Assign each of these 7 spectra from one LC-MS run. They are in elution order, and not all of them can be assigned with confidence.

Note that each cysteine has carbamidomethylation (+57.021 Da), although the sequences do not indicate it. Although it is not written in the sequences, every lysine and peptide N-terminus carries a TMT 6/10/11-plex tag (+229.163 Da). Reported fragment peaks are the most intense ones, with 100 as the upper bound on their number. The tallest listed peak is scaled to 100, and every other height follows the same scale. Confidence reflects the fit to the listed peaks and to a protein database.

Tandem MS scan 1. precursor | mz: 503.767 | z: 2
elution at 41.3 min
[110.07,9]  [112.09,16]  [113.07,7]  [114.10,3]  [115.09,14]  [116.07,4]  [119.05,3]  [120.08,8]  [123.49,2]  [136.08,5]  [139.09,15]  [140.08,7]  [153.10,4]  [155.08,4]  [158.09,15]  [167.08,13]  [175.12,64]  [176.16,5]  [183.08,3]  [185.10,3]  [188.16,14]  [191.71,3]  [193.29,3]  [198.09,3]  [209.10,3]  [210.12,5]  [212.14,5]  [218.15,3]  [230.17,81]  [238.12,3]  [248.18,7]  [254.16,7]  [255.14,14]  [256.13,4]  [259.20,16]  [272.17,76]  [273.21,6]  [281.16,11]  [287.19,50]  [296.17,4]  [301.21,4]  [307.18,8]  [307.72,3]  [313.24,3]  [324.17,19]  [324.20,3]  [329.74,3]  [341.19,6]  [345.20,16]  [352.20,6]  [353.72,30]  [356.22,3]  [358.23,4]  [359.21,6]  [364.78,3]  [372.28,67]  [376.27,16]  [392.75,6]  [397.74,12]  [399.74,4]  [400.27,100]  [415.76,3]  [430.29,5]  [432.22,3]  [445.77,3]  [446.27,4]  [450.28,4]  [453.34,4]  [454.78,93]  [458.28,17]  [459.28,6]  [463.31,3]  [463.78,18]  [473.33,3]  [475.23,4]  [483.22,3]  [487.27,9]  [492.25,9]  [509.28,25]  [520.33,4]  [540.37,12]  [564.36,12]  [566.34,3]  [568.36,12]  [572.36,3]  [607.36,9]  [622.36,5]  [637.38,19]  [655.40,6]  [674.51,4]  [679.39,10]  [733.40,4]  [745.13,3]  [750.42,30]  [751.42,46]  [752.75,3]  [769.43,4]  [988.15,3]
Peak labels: [(175.12, "y1+ +R"), (272.17, "y2+ +P"), (287.19, "b1+ +G"), (400.27, "b2+ +I"), (568.36, "b4+ +PA"), (158.09, "y1-NH3+"), (254.16, "y2-H2O+"), (255.14, "y2-NH3+"), (341.19, "y3-H3PO4+"), (509.28, "y5-H3PO4+"), (622.36, "y6-H3PO4+"), (637.38, "b5-H3PO4+"), (259.20, "a1+"), (372.28, "a2+"), (540.37, "a4+"), (454.78, "precursor-H3PO4++"), (112.09, "R-NH3 immonium"), (230.17, "whole tag")]
Match: GIPAS[+79.9663]PR
Match confidence: 98%
Calculated monoisotopic mass: 1005.5211 Da; Explained intensity: 54%; Backbone bonds with an ion: 5 of 6; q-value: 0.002; Species: Homo sapiens

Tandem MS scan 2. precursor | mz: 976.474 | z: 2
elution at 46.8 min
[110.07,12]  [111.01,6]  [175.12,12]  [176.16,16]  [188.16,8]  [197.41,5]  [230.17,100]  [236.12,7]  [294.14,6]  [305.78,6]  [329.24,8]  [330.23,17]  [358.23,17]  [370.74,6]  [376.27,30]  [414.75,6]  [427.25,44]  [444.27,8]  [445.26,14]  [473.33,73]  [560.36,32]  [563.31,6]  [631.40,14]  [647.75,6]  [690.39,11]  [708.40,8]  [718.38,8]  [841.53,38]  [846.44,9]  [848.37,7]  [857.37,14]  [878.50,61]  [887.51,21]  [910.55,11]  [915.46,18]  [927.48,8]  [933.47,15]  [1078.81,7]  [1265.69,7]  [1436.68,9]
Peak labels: [(376.27, "y1+ +K"), (473.33, "y2+ +P"), (560.36, "y3+ +S"), (631.40, "y4+ +A"), (841.53, "y6+ +PL"), (358.23, "b1+ +Q"), (910.55, "y7-H3PO4+"), (427.25, "b2-H3PO4+"), (718.38, "b5-H3PO4+"), (846.44, "b6-H3PO4+"), (330.23, "a1+"), (927.48, "precursor-H3PO4++"), (110.07, "H immonium"), (230.17, "whole tag")]
Match: QS[+79.9663]PGHQS[+79.9663]PLASPK
Match confidence: 99%
Calculated monoisotopic mass: 1950.9371 Da; Explained intensity: 58%; Backbone bonds with an ion: 6 of 12; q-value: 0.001; Species: Homo sapiens

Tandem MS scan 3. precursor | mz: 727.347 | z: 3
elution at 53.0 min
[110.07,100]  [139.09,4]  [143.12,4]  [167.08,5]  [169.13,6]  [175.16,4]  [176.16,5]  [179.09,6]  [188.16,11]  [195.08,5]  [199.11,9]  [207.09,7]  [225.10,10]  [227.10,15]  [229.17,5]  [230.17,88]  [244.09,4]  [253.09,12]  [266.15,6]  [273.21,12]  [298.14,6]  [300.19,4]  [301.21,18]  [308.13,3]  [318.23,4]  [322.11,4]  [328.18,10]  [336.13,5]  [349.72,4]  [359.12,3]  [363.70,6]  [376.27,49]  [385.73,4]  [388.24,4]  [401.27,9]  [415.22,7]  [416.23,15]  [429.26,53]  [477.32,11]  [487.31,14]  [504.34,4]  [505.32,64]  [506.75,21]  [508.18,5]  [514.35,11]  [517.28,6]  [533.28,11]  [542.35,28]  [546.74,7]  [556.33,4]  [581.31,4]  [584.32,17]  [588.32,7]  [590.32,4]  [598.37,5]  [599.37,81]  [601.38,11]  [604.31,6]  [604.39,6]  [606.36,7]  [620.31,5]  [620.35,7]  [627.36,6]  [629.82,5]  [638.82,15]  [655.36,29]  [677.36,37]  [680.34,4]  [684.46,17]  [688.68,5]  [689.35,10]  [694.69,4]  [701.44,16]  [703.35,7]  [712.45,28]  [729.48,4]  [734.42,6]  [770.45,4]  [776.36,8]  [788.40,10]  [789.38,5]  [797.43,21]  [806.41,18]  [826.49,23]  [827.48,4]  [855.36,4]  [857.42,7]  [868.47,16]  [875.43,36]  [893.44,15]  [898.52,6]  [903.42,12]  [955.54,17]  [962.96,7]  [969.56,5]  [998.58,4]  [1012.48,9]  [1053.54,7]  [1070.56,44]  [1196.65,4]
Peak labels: [(376.27, "y1+ +K"), (505.32, "y2+ +E"), (620.35, "y3+ +D"), (677.36, "y4+ +G"), (806.41, "y5+ +E"), (301.21, "b1+ +A"), (429.26, "b2+ +Q"), (542.35, "b3+ +L"), (599.37, "b4+ +G"), (712.45, "b5+ +I"), (826.49, "b6+ +N"), (955.54, "b7+ +E"), (1070.56, "b8+ +D"), (604.31, "b9++ +H"), (487.31, "y2-H2O+"), (788.40, "y5-H2O+"), (789.38, "y5-NH3+"), (875.43, "y6-H3PO4+"), (1012.48, "y7-H3PO4+"), (506.75, "y7-H3PO4++"), (1053.54, "b8-NH3+"), (638.82, "b10-H3PO4++"), (703.35, "b11-H3PO4++"), (273.21, "a1+"), (401.27, "a2+"), (514.35, "a3+"), (684.46, "a5+"), (694.69, "precursor-H3PO4+++"), (225.10, "int. DH-CO"), (244.09, "int. NE"), (253.09, "int. DH"), (359.12, "int. NED"), (110.07, "H immonium"), (230.17, "whole tag")]
Match: AQLGINEDHS[+79.9663]EGDEK
Match confidence: 99%
Calculated monoisotopic mass: 2179.0200 Da; Explained intensity: 64%; Backbone bonds with an ion: 14 of 14; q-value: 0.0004; Species: Homo sapiens

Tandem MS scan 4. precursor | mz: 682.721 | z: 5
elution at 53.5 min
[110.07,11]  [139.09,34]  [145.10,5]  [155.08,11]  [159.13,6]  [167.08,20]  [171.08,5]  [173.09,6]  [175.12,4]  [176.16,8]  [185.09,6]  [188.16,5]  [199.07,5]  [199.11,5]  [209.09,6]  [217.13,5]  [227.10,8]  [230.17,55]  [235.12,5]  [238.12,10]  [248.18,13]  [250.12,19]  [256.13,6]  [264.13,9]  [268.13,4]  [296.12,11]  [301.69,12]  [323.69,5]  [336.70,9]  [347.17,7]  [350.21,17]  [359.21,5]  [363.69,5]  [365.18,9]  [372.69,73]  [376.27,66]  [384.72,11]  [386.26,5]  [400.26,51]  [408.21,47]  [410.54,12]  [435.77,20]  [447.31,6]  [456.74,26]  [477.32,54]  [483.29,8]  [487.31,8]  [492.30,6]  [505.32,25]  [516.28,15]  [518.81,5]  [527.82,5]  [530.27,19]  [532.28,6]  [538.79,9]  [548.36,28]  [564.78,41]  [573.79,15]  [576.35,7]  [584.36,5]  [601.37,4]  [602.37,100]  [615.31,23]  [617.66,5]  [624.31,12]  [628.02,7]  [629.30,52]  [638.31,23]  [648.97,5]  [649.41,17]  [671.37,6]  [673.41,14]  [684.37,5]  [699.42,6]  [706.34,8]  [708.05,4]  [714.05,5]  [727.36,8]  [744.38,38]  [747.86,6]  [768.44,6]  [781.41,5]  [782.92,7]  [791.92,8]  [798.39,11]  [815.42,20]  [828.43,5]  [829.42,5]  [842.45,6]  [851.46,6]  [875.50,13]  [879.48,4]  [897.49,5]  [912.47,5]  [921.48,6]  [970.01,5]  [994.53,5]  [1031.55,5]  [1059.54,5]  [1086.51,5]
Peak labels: [(376.27, "y1+ +K"), (477.32, "y2+ +T"), (548.36, "y3+ +A"), (649.41, "y4+ +T"), (875.50, "y6+ +PE"), (744.38, "b5+"), (372.69, "b5++"), (815.42, "b6+ +A"), (408.21, "b6++"), (912.47, "b7+ +P"), (456.74, "b7++"), (1059.54, "b8+ +F"), (530.27, "b8++"), (1031.55, "y8-H3PO4+"), (516.28, "y8-H3PO4++"), (851.46, "y14-H3PO4++"), (727.36, "b5-NH3+"), (363.69, "b5-H2O++"), (798.39, "b6-NH3+"), (564.78, "b9-H3PO4++"), (629.30, "b10-H3PO4++"), (706.34, "b12-H3PO4++"), (238.12, "int. PGT-H2O"), (256.13, "int. PGT"), (230.17, "whole tag")]
Match: RGEGDAPFS[+79.9663]EPGTTSTQRPSS[+79.9663]PETATK
Match confidence: 35%
Lower-ranked matches: RGEGDAPFS[+79.9663]EPGTTS[+79.9663]TQRPSSPETATK - 15%; RGEGDAPFS[+79.9663]EPGTTST[+79.9663]QRPSSPETATK - 10%; RGEGDAPFS[+79.9663]EPGTTSTQRPS[+79.9663]SPETATK - 10%

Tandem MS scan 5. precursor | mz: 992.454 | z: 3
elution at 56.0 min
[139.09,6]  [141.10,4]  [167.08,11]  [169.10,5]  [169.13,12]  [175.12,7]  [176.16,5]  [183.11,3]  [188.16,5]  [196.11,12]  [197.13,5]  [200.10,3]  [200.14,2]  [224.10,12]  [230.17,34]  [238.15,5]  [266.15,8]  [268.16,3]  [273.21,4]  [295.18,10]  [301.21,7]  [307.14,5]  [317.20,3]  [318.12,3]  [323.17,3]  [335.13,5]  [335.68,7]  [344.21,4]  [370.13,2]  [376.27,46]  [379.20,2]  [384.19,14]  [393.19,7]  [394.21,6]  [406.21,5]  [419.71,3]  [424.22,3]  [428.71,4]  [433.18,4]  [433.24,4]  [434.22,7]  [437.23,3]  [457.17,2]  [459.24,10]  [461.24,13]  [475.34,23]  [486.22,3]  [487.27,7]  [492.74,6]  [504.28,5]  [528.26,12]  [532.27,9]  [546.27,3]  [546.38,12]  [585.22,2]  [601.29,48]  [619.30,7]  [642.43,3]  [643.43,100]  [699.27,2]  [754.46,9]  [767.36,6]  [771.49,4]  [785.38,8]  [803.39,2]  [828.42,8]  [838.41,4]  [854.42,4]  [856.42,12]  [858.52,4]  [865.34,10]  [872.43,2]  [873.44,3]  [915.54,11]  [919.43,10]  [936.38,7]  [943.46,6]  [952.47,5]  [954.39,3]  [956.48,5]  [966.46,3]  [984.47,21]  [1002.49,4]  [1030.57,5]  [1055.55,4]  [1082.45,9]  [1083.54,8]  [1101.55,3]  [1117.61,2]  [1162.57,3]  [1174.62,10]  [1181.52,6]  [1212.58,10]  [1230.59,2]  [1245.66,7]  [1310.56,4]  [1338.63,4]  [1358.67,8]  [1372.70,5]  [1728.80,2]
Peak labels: [(376.27, "y1+ +K"), (475.34, "y2+ +V"), (546.38, "y3+ +A"), (643.43, "y4+ +P"), (771.49, "y5+ +Q"), (858.52, "y6+ +S"), (915.54, "y7+ +G"), (1030.57, "y8+ +D"), (1117.61, "y9+ +S"), (1174.62, "y10+ +G"), (1245.66, "y11+ +A"), (301.21, "b1+ +A"), (461.24, "b2+ +C"), (532.27, "b3+ +A"), (699.27, "b4+ +S[+79.9663]"), (954.39, "b7+ +PSA"), (1082.45, "b8+ +Q"), (1181.52, "b9+ +V"), (1310.56, "b10+ +E"), (754.46, "y5-NH3+"), (1002.49, "y18-H2O++"), (601.29, "b4-H3PO4+"), (785.38, "b6-H3PO4+"), (865.34, "b6-H2O+"), (856.42, "b7-H3PO4+"), (936.38, "b7-H2O+"), (984.47, "b8-H3PO4+"), (1083.54, "b9-H3PO4+"), (1212.58, "b10-H3PO4+"), (273.21, "a1+"), (433.24, "a2+"), (504.28, "a3+"), (141.10, "int. PA-CO"), (169.10, "int. PA"), (169.13, "int. PV-CO"), (197.13, "int. PV"), (200.10, "int. AQ"), (268.16, "int. PVA"), (384.19, "int. PSAQ"), (230.17, "whole tag")]
Match: ACAS[+79.9663]PSAQVEGS[+79.9663]PVAGSDGSQPAVK
Match confidence: 99%
Calculated monoisotopic mass: 2974.3550 Da; Explained intensity: 62%; Backbone bonds with an ion: 19 of 24; Species: Homo sapiens

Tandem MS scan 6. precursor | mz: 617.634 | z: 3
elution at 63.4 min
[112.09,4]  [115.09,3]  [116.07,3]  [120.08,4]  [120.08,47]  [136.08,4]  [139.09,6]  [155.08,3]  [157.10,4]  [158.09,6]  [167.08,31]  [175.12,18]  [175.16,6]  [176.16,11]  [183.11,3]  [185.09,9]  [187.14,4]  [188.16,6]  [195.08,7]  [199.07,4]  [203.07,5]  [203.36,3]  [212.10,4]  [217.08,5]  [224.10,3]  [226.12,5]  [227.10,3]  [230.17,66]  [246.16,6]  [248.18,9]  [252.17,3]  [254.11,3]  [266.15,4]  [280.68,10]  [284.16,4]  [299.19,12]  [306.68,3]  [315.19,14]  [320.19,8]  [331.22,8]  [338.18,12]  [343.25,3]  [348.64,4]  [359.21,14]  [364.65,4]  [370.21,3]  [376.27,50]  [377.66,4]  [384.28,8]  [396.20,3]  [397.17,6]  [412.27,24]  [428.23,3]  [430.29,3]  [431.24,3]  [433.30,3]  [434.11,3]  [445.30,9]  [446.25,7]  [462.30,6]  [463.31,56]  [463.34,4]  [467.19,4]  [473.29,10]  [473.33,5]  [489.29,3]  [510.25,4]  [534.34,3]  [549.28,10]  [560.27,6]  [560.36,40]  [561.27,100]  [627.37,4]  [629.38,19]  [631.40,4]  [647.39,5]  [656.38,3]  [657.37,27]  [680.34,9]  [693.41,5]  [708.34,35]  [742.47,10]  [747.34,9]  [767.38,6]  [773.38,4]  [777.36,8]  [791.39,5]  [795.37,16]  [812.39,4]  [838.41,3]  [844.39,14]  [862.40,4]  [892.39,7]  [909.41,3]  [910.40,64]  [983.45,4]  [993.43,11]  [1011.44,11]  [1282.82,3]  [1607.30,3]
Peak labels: [(376.27, "y1+ +K"), (463.31, "y2+ +S"), (560.36, "y3+ +P"), (280.68, "y3++"), (359.21, "b1+ +E"), (446.25, "b2+ +S"), (561.27, "b3+ +D"), (708.34, "b4+ +F"), (795.37, "b5+ +S"), (910.40, "b6+ +D"), (1011.44, "b7+ +T"), (445.30, "y2-H2O+"), (629.38, "y4-H3PO4+"), (315.19, "y4-H3PO4++"), (742.47, "y5-H3PO4+"), (428.23, "b2-H2O+"), (777.36, "b5-H2O+"), (892.39, "b6-H2O+"), (993.43, "b7-H2O+"), (331.22, "a1+"), (680.34, "a4+"), (767.38, "a5+"), (983.45, "a7+"), (157.10, "int. PS-CO"), (167.08, "int. PS-H2O"), (185.09, "int. PS"), (199.07, "int. DT-H2O"), (203.07, "int. SD"), (217.08, "int. DT"), (120.08, "F immonium"), (230.17, "whole tag")]
Match: ESDFSDTLS[+79.9663]PSK
Match confidence: 99%
Calculated monoisotopic mass: 1849.8752 Da; Explained intensity: 63%; Backbone bonds with an ion: 10 of 11; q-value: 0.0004; Species: Homo sapiens

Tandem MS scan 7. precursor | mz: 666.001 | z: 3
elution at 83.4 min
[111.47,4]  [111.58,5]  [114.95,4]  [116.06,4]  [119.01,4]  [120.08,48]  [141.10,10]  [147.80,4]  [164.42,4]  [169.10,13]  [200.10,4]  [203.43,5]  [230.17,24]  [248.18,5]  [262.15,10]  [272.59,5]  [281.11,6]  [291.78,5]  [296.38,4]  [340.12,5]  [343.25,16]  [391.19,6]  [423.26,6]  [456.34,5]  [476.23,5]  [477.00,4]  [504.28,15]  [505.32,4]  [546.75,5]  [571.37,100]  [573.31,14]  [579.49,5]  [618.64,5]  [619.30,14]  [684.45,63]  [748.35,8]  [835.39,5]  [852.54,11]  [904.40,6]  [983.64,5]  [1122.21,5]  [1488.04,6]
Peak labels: [(262.15, "y2+ +RS"), (391.19, "y3+ +E"), (504.28, "y4+ +I"), (619.30, "y5+ +D"), (748.35, "y6+ +E"), (835.39, "y7+ +S"), (343.25, "b1+ +L"), (456.34, "b2+ +L"), (571.37, "b3+ +D"), (684.45, "b4+ +L"), (852.54, "b6+ +PA"), (904.40, "y8-H3PO4+"), (141.10, "int. PA-CO"), (169.10, "int. PA"), (230.17, "whole tag")]
Match: LLDLPAAAS[+79.9663]SEDIERS
Match confidence: 85%
Lower-ranked matches: LLDLPAAASS[+79.9663]EDIERS - 15%
Calculated monoisotopic mass: 1994.9765 Da; Explained intensity: 63%; Backbone bonds with an ion: 11 of 15; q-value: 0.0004; Species: Homo sapiens

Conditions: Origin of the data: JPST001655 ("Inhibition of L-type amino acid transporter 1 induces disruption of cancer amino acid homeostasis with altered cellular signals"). Taxon: Homo sapiens. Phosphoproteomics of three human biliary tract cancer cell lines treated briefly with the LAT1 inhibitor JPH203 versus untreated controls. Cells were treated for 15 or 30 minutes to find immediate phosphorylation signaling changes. Sample details: material: biliary tract cancer cells; strain: KKU-055; time: 30 min; extract: Fe(III)-IMAC phosphopeptide enrichment. Cleavage enzyme: trypsin. Spectrometer: Q Exactive.